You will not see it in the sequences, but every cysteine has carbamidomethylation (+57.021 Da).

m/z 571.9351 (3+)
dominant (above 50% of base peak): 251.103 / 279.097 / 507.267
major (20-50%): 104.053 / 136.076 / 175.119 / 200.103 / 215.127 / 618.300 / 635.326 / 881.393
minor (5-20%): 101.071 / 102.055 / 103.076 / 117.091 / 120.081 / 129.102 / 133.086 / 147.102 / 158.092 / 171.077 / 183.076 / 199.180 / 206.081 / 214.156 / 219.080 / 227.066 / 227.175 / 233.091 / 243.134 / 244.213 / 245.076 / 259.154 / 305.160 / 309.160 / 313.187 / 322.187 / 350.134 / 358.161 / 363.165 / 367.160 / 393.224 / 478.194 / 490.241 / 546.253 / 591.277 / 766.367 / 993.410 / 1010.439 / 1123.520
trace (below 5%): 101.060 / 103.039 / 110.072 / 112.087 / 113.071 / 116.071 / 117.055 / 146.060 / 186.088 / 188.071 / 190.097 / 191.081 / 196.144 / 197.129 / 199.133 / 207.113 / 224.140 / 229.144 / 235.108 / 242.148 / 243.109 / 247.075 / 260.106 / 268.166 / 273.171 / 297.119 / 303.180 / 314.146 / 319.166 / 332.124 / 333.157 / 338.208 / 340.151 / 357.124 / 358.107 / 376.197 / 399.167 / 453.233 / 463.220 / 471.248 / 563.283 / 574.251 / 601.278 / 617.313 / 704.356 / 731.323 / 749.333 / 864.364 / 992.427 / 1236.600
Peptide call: DYAQLLEDMQNAFR
Probability correct: 99%
Lower-ranked matches: nothing close
Calculated monoisotopic mass: 1712.7828 Da | Precursor mass error: +0.4 ppm | Precursor neutral mass: 1712.783 Da | Order not shown by the fragments: D1-Y2
Identified fragments: 175.119: y1, 322.187: y2, 393.224: y3, 507.267: y4, 635.326: y5, 766.367: y6, 881.393: y7, 1010.439: y8, 1123.520: y9, 1236.600: y10, 279.097: b2, 350.134: b3, 478.194: b4, 591.277: b5, 704.356: b6, 158.092: y1-17, 305.160: y2-17, 376.197: y3-17, 490.241: y4-17, 618.300: y5-17, 749.333: y6-17, 864.364: y7-17, 992.427: y8-18, 993.410: y8-17, 332.124: b3-18, 574.251: b5-17, 251.103: a2, 563.283: a5, 186.088: int NA, 199.180: int LL-28, 200.103: int AQ, 207.113: int YA-28, 214.156: int QL-28, 219.080: int DM-28, 227.066: int ED-18, 227.175: int LL, 235.108: int YA, 242.148: int QL, 243.109: int QN, 243.134: int LE, 245.076: int ED, 247.075: int DM, 260.106: int MQ, 313.187: int AQL, 314.146: int QNA, 333.157: int NAF, 340.151: int LED-18, 358.161: int LED, 363.165: int YAQ, 471.248: int LLED, 101.071: Q immonium, 102.055: E immonium, 104.053: M immonium, 112.087: R-17 immonium, 120.081: F immonium, 136.076: Y immonium

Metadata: The sample originates from Homo sapiens. Experimental condition: material: primary macrophages; treatment: uninfected; time: 6 h; extract: phosphopeptide enrichment (iron affinity); method: Q Exactive positive DDA top10 HCD, 110 min gradient. Fragmentation mode: HCD.